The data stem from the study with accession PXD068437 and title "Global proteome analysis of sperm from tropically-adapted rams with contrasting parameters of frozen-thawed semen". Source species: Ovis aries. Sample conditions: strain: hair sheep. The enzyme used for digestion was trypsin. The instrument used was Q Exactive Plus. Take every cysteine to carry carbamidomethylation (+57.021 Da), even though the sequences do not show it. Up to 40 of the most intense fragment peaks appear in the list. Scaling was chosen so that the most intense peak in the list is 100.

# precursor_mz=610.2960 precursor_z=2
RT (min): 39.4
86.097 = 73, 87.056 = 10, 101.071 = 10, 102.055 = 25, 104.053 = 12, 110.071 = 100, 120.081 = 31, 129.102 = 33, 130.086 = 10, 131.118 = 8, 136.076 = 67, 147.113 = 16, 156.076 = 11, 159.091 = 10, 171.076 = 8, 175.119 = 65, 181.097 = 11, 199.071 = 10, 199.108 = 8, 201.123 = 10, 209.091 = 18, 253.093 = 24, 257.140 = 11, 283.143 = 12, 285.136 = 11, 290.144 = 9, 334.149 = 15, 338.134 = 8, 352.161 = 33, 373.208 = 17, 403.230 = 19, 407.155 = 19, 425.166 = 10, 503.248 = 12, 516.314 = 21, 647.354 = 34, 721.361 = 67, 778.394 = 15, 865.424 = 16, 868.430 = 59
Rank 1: VDHFGFNIDR
Confidence: 99%
Modifications: none
Precursor error: -0.6 ppm
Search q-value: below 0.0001
Order not shown by the fragments: V1-D2, G5-N7
Marked peaks: 86.097 = Imm-L/I, 87.056 = Imm-N, 110.071 = Imm-H, 120.081 = Imm-F, 175.119 = y1, 253.093 = internal DH, 257.140 = internal HF-CO, 285.136 = internal HF, 290.144 = y2, 334.149 = b3-H2O, 352.161 = b3, 403.230 = y3, 503.248 = y8²⁺, 721.361 = y6, 868.430 = y7